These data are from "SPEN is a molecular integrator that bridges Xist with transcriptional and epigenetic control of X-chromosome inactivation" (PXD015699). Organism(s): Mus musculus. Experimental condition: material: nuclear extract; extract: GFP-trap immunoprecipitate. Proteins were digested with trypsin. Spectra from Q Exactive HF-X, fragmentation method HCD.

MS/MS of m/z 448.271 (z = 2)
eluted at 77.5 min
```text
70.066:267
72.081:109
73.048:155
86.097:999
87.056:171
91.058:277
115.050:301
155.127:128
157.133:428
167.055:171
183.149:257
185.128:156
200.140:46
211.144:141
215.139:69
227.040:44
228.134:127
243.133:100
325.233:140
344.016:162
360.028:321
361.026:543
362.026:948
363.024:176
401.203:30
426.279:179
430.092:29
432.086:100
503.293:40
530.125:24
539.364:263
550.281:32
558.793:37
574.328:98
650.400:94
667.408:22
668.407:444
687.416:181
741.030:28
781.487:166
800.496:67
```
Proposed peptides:
1) INELTGIK[+8.0142], probability 0.98
Elemental formula: C33[13C]6H70N8[15N]2O13; Bonds covered: 5 of 7; From protein: 26S proteasome regulatory subunit 7 (Psmc2, P46471); Location: 59-66; Species: Mus musculus
Marked peaks:
```text
70.066:267 [?]
72.081:109 [?]
73.048:155 [?]
86.097:999 [imm. L/I]
87.056:171 [imm. N]
91.058:277 [?]
115.050:301 [?]
155.127:128 [y1]
157.133:428 [?]
167.055:171 [?]
183.149:257 [?]
185.128:156 [?]
200.140:46 [a2]
211.144:141 [?]
215.139:69 [?]
227.040:44 [?]
228.134:127 [b2]
243.133:100 [?]
325.233:140 [y3]
344.016:162 [?]
360.028:321 [?]
361.026:543 [?]
362.026:948 [?]
363.024:176 [?]
401.203:30 [internal ELTG]
426.279:179 [y4]
430.092:29 [?]
432.086:100 [?]
503.293:40 [?]
530.125:24 [?]
539.364:263 [y5]
550.281:32 [?]
558.793:37 [?]
574.328:98 [?]
650.400:94 [y6-H2O]
667.408:22 [?]
668.407:444 [y6]
687.416:181 [?]
741.030:28 [?]
781.487:166 [?]
800.496:67 [?]
```